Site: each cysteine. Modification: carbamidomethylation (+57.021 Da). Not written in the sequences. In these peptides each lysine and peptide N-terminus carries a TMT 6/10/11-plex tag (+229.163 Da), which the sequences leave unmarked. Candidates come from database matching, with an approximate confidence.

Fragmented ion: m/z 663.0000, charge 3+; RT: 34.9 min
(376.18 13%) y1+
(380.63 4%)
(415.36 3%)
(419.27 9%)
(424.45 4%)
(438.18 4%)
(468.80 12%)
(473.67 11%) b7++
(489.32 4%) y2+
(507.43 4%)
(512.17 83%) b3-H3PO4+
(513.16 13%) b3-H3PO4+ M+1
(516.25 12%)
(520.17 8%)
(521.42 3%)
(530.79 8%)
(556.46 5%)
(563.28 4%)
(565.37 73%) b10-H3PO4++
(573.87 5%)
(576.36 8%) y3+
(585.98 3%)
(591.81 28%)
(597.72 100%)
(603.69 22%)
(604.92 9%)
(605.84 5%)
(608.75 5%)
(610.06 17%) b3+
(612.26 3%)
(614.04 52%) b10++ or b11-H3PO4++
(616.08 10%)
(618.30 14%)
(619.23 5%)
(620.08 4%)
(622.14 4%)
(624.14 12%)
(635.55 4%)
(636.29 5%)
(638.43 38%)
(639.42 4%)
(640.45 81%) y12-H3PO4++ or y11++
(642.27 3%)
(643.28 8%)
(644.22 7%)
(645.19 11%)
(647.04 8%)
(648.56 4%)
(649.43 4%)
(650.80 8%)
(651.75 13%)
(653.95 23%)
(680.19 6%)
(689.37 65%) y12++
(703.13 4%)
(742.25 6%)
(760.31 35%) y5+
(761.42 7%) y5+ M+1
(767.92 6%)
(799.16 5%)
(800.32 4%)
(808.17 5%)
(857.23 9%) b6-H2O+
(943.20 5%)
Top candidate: RGS(+79.97)PPAAGGS(+79.97)PSSLK, probability 0.99
Formula: C73[13C]8H139N21[15N]2O30P2
Precursor mass error: +2.0 ppm
Explained intensity: 49%
Observed mass: 1985.978 Da
Residues the ladder does not order: R1-S3, P4-A7, G8-S10, P11-S12

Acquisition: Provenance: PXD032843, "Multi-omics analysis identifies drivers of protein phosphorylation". The sample was prepared from Mus musculus. The sample was digested using trypsin. The fragments were produced by CID. Fragment m/z values are accurate only to about 0.5.